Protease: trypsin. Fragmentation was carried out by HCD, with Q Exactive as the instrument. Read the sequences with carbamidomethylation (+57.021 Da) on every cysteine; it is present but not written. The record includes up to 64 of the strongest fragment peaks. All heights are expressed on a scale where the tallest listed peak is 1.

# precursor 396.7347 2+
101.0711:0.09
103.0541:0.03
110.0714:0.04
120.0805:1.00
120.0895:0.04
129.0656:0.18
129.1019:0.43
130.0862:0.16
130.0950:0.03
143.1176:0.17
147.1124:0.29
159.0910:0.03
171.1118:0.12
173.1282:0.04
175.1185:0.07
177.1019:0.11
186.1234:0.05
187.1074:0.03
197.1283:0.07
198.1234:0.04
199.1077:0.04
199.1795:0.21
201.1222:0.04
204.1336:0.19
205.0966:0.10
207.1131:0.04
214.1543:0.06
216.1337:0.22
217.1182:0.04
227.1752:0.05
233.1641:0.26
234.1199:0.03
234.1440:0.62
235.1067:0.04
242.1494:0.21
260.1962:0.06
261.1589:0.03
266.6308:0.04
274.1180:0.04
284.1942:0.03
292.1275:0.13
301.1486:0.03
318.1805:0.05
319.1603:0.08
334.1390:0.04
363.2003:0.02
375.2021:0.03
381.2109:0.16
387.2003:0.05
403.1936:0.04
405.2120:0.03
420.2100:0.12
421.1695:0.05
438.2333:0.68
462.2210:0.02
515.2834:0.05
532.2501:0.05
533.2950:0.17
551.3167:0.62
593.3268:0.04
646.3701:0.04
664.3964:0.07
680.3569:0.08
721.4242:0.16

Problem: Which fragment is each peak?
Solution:
147.11	y1 +K
234.14	y2 +S
381.21	y3 +F
438.23	y4 +G
551.32	y5 +I
664.40	y6 +I
721.42	y7 +G
129.07	b2 +AG
242.15	b3 +I
129.10	y1-H2O
130.09	y1-NH3
216.13	y2-H2O
217.12	y2-NH3
363.20	y3-H2O
101.07	a2
214.15	a3
143.12	internal GI-CO
171.11	internal GI
177.10	internal GF-CO
199.18	internal II-CO
205.10	internal GF
207.11	internal FS-CO
227.18	internal II
235.11	internal FS
274.12	internal GFS-H2O
284.19	internal GII
292.13	internal GFS
318.18	internal IGF
405.21	internal IGFS
120.08	imm F

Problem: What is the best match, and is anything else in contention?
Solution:
  AGIIGFSK	99%

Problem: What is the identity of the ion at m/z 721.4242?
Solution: m/z 721.4242, ion y7, the last 7 residues (GIIGFSK), charge 1+.